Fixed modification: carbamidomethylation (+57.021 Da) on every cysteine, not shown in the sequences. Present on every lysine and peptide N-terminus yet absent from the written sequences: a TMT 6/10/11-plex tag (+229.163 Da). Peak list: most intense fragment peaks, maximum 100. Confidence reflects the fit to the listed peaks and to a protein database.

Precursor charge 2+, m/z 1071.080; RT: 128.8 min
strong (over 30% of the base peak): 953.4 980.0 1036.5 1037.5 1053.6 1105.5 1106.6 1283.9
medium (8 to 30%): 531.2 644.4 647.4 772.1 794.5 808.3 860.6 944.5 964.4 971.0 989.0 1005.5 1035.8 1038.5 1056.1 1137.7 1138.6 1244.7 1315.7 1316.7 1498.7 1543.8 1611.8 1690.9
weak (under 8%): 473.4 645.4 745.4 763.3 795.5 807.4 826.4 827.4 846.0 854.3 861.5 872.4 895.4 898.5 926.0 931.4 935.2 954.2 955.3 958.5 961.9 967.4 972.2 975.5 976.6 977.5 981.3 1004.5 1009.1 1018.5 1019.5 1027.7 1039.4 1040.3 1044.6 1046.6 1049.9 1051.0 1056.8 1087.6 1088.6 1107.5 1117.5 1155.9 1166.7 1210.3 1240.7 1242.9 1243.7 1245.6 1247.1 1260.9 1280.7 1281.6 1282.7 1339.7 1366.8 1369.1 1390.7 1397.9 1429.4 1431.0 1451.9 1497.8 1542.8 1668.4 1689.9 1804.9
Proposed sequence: STLITDGSTPINLFNTAF
Confidence in the match: 0.99
Alternatives: nothing close
Monoisotopic mass: 2140.1255 Da | Matched intensity: 35% | Cleavages seen: 9 of 17 | From protein: Major vault protein (MVP, Q14764) | Residues: 829-846 | Peptide ends: one end was not made by the enzyme | Order not fixed by the main ion series: S1-L3, G7-S8, P10-I11, N12-L13, N15-F18
Interpreted peaks:
531.2  b3
644.4  b4
645.4  b4 isotope
745.4  b5
808.3  y7-H2O
826.4  y7
860.6  b6
861.5  b6 isotope
976.6  a8
1004.5  b8
1018.5  y9-H2O
1019.5  y9-NH3
1036.5  y9
1087.6  b9-H2O
1088.6  b9-H2O isotope
1105.5  b9
1106.6  b9 isotope
1137.7  y10
1138.6  y10 isotope
1281.6  y12
1315.7  b11
1497.8  y14
1542.8  b13
1689.9  b14

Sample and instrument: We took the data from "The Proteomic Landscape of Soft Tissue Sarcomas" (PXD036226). Organism(s): Homo sapiens. The sample: material: formalin-fixed paraffin-embedded tumour tissue; clinical group: soft tissue sarcoma; mixed: 10 sarcoma patient samples plus pooled reference; fraction: high-pH fraction 05. The digest was prepared with trypsin. How were the spectra acquired? On Orbitrap Fusion Lumos, using CID. Low-resolution MS/MS; allow 0.5 m/z on fragment masses.